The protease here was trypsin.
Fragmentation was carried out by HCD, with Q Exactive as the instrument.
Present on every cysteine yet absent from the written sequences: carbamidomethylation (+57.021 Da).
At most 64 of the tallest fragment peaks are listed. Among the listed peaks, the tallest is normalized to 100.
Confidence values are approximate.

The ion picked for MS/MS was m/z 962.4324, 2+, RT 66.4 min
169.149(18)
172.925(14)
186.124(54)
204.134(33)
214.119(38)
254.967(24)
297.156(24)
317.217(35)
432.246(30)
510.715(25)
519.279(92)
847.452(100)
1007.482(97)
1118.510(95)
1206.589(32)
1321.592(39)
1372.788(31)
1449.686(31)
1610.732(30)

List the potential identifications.
NVTCQDAQCGGTLSDLGK, confident, 99%

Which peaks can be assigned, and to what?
[(186.124, "a_2+"), (204.134, "y_2+"), (214.119, "b_2+"), (297.156, "b_3-H2O+"), (317.217, "y_3+"), (432.246, "y_4+"), (519.279, "y_5+"), (847.452, "y_9+"), (1007.482, "y_10+"), (1118.510, "y_11-NH3+"), (1206.589, "y_12+"), (1321.592, "y_13+")]

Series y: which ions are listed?
y2, y3, y4, y5, y9, y10, y12 and y13.